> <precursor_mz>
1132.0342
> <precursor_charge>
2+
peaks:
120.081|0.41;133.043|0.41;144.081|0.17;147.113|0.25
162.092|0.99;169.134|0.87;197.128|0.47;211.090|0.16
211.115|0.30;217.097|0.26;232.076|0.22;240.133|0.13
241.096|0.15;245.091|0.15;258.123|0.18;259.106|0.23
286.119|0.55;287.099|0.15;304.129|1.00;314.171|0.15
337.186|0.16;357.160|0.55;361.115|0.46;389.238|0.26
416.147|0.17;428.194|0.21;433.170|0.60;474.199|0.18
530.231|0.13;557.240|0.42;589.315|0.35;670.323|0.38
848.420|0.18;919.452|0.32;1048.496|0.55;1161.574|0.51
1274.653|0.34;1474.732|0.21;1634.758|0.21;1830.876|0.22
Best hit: (+42.01)-FNEPVC(+57.02)AELLEAC(+57.02)VAELEK [moderate]
Observed mass: 2262.054 Da
Fragment annotation: 120.081 [imm. F] | 133.043 [imm. C(cam)] | 147.113 [y(1)] | 162.092 [a(1)] | 169.134 [internal-PV-CO] | 197.128 [internal-PV] | 232.076 [internal-C(+57.02)A] | 286.119 [b(2)-H2O] | 287.099 [b(2)-NH3] | 304.129 [b(2)] | 314.171 [internal-AEL] | 357.160 [internal-PVC(+57.02)] | 361.115 [internal-C(+57.02)AE] | 389.238 [y(3)] | 416.147 [b(3)-NH3] | 428.194 [internal-PVC(+57.02)A] | 433.170 [b(3)] | 474.199 [internal-C(+57.02)AEL] | 530.231 [b(4)] | 557.240 [internal-PVC(+57.02)AE] | 589.315 [y(5)] | 670.323 [internal-PVC(+57.02)AEL] | 848.420 [y(7)] | 919.452 [y(8)] | 1048.496 [y(9)] | 1161.574 [y(10)] | 1274.653 [y(11)] | 1474.732 [y(13)] | 1634.758 [y(14)] | 1830.876 [y(16)]

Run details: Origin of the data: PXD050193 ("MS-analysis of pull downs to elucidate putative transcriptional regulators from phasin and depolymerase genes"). Sample from Cupriavidus necator H16. Proteolysis: trypsin. Analysis was carried out on Q Exactive HF. Fragment m/z values are singly charged equivalents where a charge could be assigned, and as recorded otherwise.